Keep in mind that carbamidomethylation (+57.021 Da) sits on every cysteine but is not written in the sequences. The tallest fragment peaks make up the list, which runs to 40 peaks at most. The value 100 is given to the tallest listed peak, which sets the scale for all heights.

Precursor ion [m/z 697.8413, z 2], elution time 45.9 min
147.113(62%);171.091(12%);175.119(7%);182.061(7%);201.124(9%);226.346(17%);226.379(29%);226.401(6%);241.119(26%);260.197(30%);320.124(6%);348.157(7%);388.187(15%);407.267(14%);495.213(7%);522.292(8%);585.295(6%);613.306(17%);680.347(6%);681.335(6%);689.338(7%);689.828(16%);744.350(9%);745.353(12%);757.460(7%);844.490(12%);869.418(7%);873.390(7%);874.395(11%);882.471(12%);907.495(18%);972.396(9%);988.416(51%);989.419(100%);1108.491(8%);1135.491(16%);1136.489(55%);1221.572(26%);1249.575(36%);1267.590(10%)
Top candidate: NRENVMEDFLK, probability 99%
Modified residues: none; Elemental formula: C59H95N17O20S; Theoretical neutral mass: 1393.6660 Da; Precursor mass error: +1.5 ppm; Intensity explained: 29%; Bond coverage: 6 of 10; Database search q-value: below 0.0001; Protein: 6-phosphofructo-2-kinase/fructose-2,6-bisphosphatase 2 (PFKFB2, O60825)
Marked peaks: 147.113 is y1; 260.197 is y2; 407.267 is y3; 522.292 is y4; 613.306 is b5; 744.350 is b6; 873.390 is b7; 988.416 is b8; 1135.491 is b9

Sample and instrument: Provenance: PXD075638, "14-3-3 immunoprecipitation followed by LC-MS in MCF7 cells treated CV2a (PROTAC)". Organism(s): Homo sapiens. Experimental condition: strain: MCF7; material: cells; extract: pan-14-3-3 immunoprecipitation. The peptides come from proteins digested with trypsin. Instrument: Orbitrap Exploris 480 (fragmentation by HCD).